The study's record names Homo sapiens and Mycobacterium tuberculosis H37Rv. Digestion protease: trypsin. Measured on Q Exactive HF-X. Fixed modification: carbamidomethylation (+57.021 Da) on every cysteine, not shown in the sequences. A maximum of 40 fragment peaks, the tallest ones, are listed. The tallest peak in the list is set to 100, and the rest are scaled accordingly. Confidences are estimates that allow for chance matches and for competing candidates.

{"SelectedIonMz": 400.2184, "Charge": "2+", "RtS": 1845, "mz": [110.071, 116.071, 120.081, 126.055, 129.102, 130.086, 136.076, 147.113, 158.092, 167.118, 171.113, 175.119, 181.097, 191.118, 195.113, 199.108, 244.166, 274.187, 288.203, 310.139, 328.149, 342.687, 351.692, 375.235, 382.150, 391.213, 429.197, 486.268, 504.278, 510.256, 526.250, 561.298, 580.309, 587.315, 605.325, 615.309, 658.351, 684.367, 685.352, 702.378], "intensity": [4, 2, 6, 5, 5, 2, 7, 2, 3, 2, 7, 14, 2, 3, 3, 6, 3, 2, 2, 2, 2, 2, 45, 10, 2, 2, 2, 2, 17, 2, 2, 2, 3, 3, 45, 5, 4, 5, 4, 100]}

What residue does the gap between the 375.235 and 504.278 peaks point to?
Gap 129.043: glutamate (E), residue mass 129.043.

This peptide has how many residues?
Residue count: 7.

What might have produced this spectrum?
PPTETVR
Confidence in the match: 99%

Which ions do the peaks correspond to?
y1 +R at 175.12, y2 +V at 274.19, y3 +T at 375.24, y4 +E at 504.28, y5 +T at 605.33, y6 +P at 702.38, y6^2 at 351.69, b2 +PP at 195.11, b5 +TET at 526.25, y1-NH3 at 158.09, y4-H2O at 486.27, y5-H2O at 587.32, y6-H2O at 684.37, y6-NH3 at 685.35, y6-H2O^2 at 342.69, a2 at 167.12, precursor-H2O^2 at 391.21, int(PT-CO) at 171.11, int(PT-H2O) at 181.10, int(PT) at 199.11, int(PTE-H2O) at 310.14, int(PTE) at 328.15, int(PTET) at 429.20

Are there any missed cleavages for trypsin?
No missed sites.

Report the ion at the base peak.
For m/z 702.378, the assignment is y6: the last 6 residues (PTETVR), charge 1+.